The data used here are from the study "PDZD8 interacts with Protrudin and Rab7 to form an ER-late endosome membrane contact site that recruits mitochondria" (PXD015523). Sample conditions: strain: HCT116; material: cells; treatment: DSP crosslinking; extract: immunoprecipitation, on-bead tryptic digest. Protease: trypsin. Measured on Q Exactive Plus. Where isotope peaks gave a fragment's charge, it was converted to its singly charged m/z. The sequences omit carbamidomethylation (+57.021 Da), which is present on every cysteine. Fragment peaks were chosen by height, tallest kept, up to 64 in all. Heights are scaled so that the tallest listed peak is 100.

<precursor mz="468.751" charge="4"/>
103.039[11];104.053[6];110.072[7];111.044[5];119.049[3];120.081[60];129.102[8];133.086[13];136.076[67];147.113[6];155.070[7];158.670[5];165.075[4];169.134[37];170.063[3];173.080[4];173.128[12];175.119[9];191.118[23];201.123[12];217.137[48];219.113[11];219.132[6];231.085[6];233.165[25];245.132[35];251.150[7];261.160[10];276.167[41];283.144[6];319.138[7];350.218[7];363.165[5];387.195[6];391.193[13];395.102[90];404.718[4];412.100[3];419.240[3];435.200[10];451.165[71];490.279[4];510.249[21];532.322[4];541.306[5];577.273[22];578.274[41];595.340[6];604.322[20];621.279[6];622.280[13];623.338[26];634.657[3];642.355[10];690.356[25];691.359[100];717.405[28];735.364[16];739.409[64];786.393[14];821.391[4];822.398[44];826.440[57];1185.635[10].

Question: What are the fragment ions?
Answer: 110.072 [imm. H]; 120.081 [imm. F]; 129.102 [y1-H2O]; 136.076 [imm. Y]; 147.113 [y1]; 251.150 [b2]; 350.218 [b3]; 404.718 [y8-H2O 2+]; 510.249 [b4]; 541.306 [y5]; 595.340 [a5]; 623.338 [b5]; 642.355 [y6]; 739.409 [y7]; 786.393 [b6]; 826.440 [y8]

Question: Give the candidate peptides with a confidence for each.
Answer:
- IHVCLYFISPTGHSLK (99%)